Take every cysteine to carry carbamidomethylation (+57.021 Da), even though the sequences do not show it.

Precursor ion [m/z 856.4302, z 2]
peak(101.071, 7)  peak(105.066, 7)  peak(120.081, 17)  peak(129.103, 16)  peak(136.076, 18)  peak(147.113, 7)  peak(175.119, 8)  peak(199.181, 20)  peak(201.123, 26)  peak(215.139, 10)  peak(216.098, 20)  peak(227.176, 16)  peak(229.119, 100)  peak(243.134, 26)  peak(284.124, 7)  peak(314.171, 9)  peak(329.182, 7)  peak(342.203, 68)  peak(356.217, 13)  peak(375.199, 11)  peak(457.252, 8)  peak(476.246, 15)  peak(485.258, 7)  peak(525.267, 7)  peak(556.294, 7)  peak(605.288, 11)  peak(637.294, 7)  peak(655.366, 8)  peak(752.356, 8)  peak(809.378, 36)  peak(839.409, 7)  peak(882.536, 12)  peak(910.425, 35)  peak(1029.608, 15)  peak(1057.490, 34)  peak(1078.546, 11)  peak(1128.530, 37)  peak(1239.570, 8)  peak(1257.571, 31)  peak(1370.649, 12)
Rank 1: VELLEAFTGFETNNK
Reliability: secure, 99%
Other possibilities: none close
PTMs: none
Chemical formula: C77H118N18O26
Calculated monoisotopic mass: 1710.8465 Da
Precursor mass error: -0.4 ppm
Share of listed intensity explained: 82%
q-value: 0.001
Order taken from the database: V1-E2
Ions assigned:
peak(101.071, 7)(none)  peak(105.066, 7)(none)  peak(120.081, 17)(F immonium)  peak(129.103, 16)(y1-H2O)  peak(136.076, 18)(none)  peak(147.113, 7)(y1)  peak(175.119, 8)(none)  peak(199.181, 20)(LL-CO internal)  peak(201.123, 26)(a2)  peak(215.139, 10)(EL-CO internal)  peak(216.098, 20)(TN internal)  peak(227.176, 16)(LL internal)  peak(229.119, 100)(b2)  peak(243.134, 26)(EL internal)  peak(284.124, 7)(none)  peak(314.171, 9)(LEA internal)  peak(329.182, 7)(none)  peak(342.203, 68)(b3)  peak(356.217, 13)(ELL internal)  peak(375.199, 11)(y3)  peak(457.252, 8)(none)  peak(476.246, 15)(y4)  peak(485.258, 7)(ELLE internal)  peak(525.267, 7)(none)  peak(556.294, 7)(none)  peak(605.288, 11)(y5)  peak(637.294, 7)(none)  peak(655.366, 8)(b6)  peak(752.356, 8)(y6)  peak(809.378, 36)(y7)  peak(839.409, 7)(none)  peak(882.536, 12)(none)  peak(910.425, 35)(y8)  peak(1029.608, 15)(none)  peak(1057.490, 34)(y9)  peak(1078.546, 11)(none)  peak(1128.530, 37)(y10)  peak(1239.570, 8)(y11-H2O)  peak(1257.571, 31)(y11)  peak(1370.649, 12)(y12)

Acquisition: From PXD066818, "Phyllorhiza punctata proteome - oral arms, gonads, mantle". Conditions of this sample: organism: Phyllorhiza punctata; material: gonads; setting: aquarium-maintained adults. The proteins were cleaved with trypsin. Spectrometer: Q Exactive HF.